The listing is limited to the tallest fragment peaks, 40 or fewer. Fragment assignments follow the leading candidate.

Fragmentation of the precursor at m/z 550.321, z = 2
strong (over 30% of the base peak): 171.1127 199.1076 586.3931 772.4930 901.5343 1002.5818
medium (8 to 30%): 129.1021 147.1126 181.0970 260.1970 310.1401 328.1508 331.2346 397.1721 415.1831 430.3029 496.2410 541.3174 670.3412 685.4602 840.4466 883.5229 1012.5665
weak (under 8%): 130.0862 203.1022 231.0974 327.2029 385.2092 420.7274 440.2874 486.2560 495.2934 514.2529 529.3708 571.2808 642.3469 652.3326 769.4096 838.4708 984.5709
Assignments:
| m/z | ion |
|---|---|
| 147.1126 | y1 |
| 260.1970 | y2 |
| 331.2346 | y3 |
| 430.3029 | y4 |
| 529.3708 | y5 |
| 586.3931 | y6 |
| 685.4602 | y7 |
| 772.4930 | y8 |
| 901.5343 | y9 |
| 1002.5818 | y10 |
| 199.1076 | b2 |
| 328.1508 | b3 |
| 415.1831 | b4 |
| 514.2529 | b5 |
| 670.3412 | b7 |
| 769.4096 | b8 |
| 840.4466 | b9 |
| 129.1021 | y1-H2O |
| 130.0862 | y1-NH3 |
| 883.5229 | y9-H2O |
| 984.5709 | y10-H2O |
| 181.0970 | b2-H2O |
| 310.1401 | b3-H2O |
| 397.1721 | b4-H2O |
| 496.2410 | b5-H2O |
| 652.3326 | b7-H2O |
| 171.1127 | a2 |
| 486.2560 | a5 |
| 642.3469 | a7 |
| 541.3174 | precursor-H2O 2+ |
| 203.1022 | internal TE-CO |
| 231.0974 | internal TE |
| 327.2029 | internal GVVA |
Suggested sequence: PTESVGVVALK, 0.99
Formula: C49H86N12O16
Theoretical neutral mass: 1098.6285 Da
Explained intensity: 95%
Order taken from the database: none

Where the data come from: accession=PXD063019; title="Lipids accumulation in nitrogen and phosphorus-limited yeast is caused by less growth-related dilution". Species listed for the study: Yarrowia lipolytica and Rhodotorula toruloides. The sample: strain: IFO0880; material: cells; method: label-free data-dependent acquisition, Orbitrap Fusion Lumos. The peptides come from proteins digested with trypsin. Ion dissociation was performed by HCD.